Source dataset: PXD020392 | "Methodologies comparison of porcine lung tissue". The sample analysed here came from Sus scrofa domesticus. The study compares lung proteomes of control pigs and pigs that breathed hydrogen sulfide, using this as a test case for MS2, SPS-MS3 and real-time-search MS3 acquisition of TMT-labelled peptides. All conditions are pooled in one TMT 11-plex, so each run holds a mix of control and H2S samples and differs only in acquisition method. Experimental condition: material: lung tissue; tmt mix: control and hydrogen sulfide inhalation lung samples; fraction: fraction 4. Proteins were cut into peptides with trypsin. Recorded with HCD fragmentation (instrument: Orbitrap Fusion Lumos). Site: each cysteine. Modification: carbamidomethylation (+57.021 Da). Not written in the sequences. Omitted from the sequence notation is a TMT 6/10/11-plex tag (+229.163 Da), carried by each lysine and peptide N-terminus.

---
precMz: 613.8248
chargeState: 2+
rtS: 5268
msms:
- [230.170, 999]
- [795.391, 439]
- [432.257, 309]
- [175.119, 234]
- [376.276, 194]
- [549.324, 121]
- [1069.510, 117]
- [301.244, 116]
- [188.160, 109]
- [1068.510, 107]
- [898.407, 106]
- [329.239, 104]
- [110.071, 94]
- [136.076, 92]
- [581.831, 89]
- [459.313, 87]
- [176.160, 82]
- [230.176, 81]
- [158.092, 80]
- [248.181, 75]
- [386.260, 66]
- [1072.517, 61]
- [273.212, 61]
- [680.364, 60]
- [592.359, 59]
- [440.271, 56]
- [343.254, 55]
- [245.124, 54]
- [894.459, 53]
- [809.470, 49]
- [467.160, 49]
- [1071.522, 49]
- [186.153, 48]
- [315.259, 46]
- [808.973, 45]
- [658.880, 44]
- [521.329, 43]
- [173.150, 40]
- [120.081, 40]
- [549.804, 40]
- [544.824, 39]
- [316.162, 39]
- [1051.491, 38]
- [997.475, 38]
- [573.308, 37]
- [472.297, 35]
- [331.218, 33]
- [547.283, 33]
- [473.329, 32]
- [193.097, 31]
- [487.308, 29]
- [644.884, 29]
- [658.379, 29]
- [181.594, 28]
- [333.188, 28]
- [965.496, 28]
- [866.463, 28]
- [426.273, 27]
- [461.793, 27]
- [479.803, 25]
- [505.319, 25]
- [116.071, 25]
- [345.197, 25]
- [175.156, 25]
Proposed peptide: VGYMDVASR (confidence 99%)
Modifications: only the fixed ones
Elemental formula: C50[13C]4H88N13[15N]O16S
Calculated monoisotopic mass: 1225.6328 Da
Precursor mass error: +1.8 ppm
Intensity explained: 57%
Cleavages seen: 8 of 8
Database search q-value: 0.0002
Protein: Leucyl-cystinyl aminopeptidase (LNPEP, A0A0B8RTI6)
Annotated peaks: 230.170 is tag ion; 795.391 is b5; 432.257 is y4; 175.119 is y1; 549.324 is b3; 301.244 is a1; 898.407 is y8; 329.239 is b1; 136.076 is imm. Y; 158.092 is y1-NH3; 386.260 is b2; 680.364 is b4; 245.124 is y2-NH3; 894.459 is b6; 467.160 is int GYMD; 521.329 is a3; 316.162 is y3-NH3; 547.283 is y5; 333.188 is y3; 965.496 is b7; 866.463 is a6